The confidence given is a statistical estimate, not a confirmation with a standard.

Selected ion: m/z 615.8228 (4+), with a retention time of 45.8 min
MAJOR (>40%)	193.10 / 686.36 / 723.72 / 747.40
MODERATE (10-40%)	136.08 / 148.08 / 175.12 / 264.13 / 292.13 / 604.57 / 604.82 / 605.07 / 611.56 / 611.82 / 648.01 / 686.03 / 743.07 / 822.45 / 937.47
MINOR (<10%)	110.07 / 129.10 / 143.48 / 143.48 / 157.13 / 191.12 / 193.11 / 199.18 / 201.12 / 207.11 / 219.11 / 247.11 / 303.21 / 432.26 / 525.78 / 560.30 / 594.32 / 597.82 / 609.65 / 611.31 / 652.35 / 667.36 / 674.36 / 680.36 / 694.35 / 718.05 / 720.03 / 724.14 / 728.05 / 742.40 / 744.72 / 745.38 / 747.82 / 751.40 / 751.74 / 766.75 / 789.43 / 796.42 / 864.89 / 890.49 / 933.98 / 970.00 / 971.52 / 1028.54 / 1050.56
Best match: (cam)-YALNYQRPPLHIDKFDEKR
Chance of being right: 80%
Runners-up: something unlisted 20%
Observed mass: 2459.262 Da
Ion assignments: 110.07 Imm-H; 136.08 Imm-Y; 175.12 y1; 193.10 a1; 264.13 a2; 292.13 b2; 303.21 y2; 432.26 y3; 525.78 y8 2+; 594.32 y9 2+; 648.01 y15 3+; 686.03 y16 3+; 686.36 y16 3+ 13C; 694.35 y5; 720.03 b17 3+; 723.72 y17 3+; 747.40 y18 3+; 822.45 y6; 937.47 y7; 971.52 y15 2+; 1028.54 y16 2+; 1050.56 y8

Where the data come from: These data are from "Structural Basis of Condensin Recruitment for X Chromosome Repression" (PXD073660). Derived from Caenorhabditis elegans. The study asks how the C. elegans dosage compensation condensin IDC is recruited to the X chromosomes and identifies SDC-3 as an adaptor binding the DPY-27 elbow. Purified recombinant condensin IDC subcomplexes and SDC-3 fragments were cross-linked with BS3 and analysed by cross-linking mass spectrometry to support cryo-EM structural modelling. Sample details: treatment: BS3 cross-linking; dose: 0.5 mM BS3; extract: in-gel trypsin digest of cross-linked bands. For digestion, trypsin was used. The spectra were recorded on Orbitrap Ascend.